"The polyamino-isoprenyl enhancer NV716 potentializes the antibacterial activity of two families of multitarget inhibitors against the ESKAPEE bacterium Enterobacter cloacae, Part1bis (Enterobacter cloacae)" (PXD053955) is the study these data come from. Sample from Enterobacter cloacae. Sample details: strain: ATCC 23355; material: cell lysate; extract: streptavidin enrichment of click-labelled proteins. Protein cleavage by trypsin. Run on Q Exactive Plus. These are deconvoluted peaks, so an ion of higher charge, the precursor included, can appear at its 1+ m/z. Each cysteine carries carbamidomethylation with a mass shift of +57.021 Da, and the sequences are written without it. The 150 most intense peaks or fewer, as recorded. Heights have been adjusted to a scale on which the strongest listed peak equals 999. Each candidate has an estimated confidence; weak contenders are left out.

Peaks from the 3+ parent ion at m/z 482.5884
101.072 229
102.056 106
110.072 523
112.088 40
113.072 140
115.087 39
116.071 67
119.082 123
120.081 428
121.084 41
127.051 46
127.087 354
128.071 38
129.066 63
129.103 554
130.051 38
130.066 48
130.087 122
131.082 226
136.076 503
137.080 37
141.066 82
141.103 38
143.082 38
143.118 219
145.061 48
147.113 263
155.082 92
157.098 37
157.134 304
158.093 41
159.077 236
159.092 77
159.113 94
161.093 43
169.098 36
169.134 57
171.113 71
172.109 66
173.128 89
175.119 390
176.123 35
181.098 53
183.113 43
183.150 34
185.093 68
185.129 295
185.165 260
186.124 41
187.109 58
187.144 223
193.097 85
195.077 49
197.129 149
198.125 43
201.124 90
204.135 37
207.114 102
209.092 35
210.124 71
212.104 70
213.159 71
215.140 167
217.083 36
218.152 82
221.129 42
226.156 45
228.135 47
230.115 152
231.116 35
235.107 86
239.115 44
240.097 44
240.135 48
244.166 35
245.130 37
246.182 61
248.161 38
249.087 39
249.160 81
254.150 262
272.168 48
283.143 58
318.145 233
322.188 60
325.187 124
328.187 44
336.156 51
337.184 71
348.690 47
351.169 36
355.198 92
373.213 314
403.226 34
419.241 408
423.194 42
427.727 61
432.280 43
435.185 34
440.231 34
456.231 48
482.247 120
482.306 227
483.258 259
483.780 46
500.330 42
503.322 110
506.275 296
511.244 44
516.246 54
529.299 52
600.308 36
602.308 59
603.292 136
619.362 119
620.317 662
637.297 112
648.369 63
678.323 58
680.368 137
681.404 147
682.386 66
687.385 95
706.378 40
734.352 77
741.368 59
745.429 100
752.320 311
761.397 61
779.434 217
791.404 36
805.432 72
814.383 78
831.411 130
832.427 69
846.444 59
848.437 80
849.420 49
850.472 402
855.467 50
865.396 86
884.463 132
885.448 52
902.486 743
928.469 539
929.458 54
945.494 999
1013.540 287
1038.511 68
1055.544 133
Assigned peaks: 175.119 -> y1; 322.188 -> y2; 419.241 -> y3; 210.124 -> y3²⁺; 506.275 -> y4; 620.317 -> y5; 848.437 -> y7; 945.494 -> y8; 159.077 -> b2; 373.213 -> b4; 158.093 -> y1-NH3; 245.130 -> y4-NH3²⁺; 602.308 -> y5-H2O; 603.292 -> y5-NH3; 831.411 -> y7-NH3; 928.469 -> y8-NH3; 1055.544 -> y9-H2O; 141.066 -> b2-H2O; 254.150 -> b3-H2O; 355.198 -> b4-H2O; 131.082 -> a2; 244.166 -> a3; 283.143 -> internal-QPG; 101.072 -> imm(Q); 112.088 -> imm(R-NH3); 120.081 -> imm(F); 121.084 -> imm(F)+i; 176.123 -> y1+i
Peptide: GTLTQPGK[Carbamyl]NSPFR, probability 0.90
Elemental formula: C62H100N20O20
Calculated monoisotopic mass: 1444.7423 Da
Explained intensity: 32%
Bond coverage: 9 of 12
Protein match: Glutamine--tRNA ligase (glnS, A0ABD0BRV9)
Location: 135-147
Taxon: Enterobacter cloacae
Neutral mass: 1444.743 Da